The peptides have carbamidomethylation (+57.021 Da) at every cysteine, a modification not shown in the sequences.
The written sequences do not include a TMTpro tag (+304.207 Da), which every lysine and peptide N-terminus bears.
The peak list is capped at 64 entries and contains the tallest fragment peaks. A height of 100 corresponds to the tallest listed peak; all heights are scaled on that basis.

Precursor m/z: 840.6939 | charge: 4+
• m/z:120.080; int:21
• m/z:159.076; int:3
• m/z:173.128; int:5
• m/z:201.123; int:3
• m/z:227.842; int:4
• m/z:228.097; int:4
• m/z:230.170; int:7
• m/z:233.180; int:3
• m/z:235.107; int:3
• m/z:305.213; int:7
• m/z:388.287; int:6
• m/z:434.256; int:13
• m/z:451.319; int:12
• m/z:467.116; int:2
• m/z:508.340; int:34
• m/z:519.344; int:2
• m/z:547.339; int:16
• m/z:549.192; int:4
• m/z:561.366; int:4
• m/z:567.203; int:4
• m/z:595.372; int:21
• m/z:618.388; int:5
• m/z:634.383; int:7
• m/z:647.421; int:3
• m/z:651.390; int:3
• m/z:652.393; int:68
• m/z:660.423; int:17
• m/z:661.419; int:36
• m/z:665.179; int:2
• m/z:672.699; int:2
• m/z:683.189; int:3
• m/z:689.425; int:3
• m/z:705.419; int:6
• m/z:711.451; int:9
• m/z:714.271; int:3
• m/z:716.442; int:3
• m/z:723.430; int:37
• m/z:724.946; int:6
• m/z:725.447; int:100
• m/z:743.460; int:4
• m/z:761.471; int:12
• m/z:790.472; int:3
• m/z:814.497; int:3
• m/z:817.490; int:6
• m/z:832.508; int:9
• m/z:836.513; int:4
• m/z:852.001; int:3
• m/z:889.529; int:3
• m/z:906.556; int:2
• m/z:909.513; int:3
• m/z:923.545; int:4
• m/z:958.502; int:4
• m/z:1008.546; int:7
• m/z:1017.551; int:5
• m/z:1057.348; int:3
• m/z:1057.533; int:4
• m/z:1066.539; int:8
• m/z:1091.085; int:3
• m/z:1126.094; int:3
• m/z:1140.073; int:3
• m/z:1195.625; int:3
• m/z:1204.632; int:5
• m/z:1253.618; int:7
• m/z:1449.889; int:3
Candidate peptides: {"EILTAGKQPSS[+79.9663]DSEFSASLAGSGK": 0.80, "EILTAGKQPS[+79.9663]SDSEFSASLAGSGK": 0.20}
Observed mass: 3358.746 Da
Fragment matches under the best match: imm. F 120.080 | int SA 159.076 | int SL-CO 173.128 | int SL 201.123 | int FS 235.107 | tag ion 305.213 | b1 434.256 | y1 451.319 | int PSS[+79.9663]D 467.116 | y2 508.340 | a2 519.344 | b2 547.339 | int KQ 561.366 | y3 595.372 | int GKQ 618.388 | y4-H2O 634.383 | y4 652.393 | b3 660.423 | b7(2+) 661.419 | int PSS[+79.9663]DSE 683.189 | int AGKQ 689.425 | y5-H2O 705.419 | b8-H2O(2+) 716.442 | y5 723.430 | b8(2+) 725.447 | b4-H2O 743.460 | b4 761.471 | b5-H2O 814.497 | b10(2+) 817.490 | b5 832.508 | y6 836.513 | b11-H3PO4(2+) 852.001 | b6 889.529 | b12-H3PO4(2+) 909.513 | y7 923.545 | b12(2+) 958.502 | b14-H3PO4(2+) 1017.551 | b14-H2O(2+) 1057.533 | b14(2+) 1066.539 | b15-H3PO4(2+) 1091.085 | b15(2+) 1140.073 | b18-H2O(2+) 1253.618 | b8 1449.889

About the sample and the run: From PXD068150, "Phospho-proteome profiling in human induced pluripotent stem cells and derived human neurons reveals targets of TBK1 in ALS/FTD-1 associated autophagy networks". The sample material stems from Homo sapiens. Experimental condition: method: TMTpro 18-plex, Orbitrap HCD MS2. Digestion was done with trypsin. Fragmentation mode: HCD.